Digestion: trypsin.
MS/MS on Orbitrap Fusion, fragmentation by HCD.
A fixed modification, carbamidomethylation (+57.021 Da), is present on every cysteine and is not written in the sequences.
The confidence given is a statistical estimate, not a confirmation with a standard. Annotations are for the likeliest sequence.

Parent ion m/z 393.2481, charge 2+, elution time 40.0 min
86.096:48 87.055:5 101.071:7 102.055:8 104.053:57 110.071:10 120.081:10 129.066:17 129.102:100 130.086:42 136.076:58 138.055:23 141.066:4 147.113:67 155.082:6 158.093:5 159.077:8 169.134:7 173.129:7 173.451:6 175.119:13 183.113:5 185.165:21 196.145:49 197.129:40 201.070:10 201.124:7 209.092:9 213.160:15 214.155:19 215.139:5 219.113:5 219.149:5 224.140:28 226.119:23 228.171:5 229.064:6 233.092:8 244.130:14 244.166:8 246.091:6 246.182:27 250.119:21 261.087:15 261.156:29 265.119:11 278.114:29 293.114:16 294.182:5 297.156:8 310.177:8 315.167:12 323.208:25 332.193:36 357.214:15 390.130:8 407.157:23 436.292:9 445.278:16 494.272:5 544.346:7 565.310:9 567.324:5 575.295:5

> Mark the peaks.
147.113  y1 +K
261.156  y2 +N
332.193  y3 +A
445.278  y4 +I
544.346  y5 +V
129.102  y1-H2O
130.086  y1-NH3
244.130  y2-NH3
315.167  y3-NH3
224.140  b2-H2O
323.208  b3-H2O
436.292  b4-H2O
101.071  a1
214.155  a2
86.096  imm(L/I)
87.055  imm(N)

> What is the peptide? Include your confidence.
QIVIANK
Assignment confidence: confident, 99%

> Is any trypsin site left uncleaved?
None present.

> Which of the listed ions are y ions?
y1, y2, y3, y4 and y5.

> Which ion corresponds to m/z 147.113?
The ion at m/z 147.113 is y1, corresponding to the last residue (K), charge 1+.

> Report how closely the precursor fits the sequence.
theoretical_mz=393.2476; error=+1.2 ppm.